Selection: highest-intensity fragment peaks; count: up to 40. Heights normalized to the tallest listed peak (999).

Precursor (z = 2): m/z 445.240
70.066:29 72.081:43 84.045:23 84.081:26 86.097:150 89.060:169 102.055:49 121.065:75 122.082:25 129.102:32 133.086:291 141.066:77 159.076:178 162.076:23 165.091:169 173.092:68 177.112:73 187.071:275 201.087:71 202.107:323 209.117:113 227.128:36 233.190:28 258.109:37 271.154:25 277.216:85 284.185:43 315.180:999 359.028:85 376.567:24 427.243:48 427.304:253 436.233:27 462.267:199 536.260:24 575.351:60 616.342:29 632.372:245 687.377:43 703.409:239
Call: GEAGITRSV (confidence 99%)
Modifications: none | Elemental formula: C36H64N12O14 | Calculated monoisotopic mass: 888.4665 Da | Backbone bonds with an ion: 4 of 8 | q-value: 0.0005 | Protein match: Zinc finger CCCH-type antiviral protein 1 (ZC3HAV1, Q7Z2W4) | Residues: 56-64 | Organism: Homo sapiens | Residues whose order the peaks leave open: G1-E2, T6-V9
Ion assignments: 462.267 y4, 575.351 y5, 632.372 y6, 703.409 y7, 187.071 b2, 258.109 b3, 159.076 a2, 436.233 p-H2O^2+, 72.081 immonium V, 84.045 immonium E-H2O, 86.097 immonium L/I, 102.055 immonium E

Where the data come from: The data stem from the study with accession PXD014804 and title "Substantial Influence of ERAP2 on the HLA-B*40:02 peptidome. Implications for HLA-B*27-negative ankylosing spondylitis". This sample is of Homo sapiens origin. Sample conditions: strain: HMy2.C1R transfected with HLA-B*40:02; material: B lymphoblastoid cells; extract: HLA class I-bound peptides (W6/32 immunoaffinity, acid elution). Take into account that no protease digestion was applied to these peptides. Instrument: Q Exactive, HCD.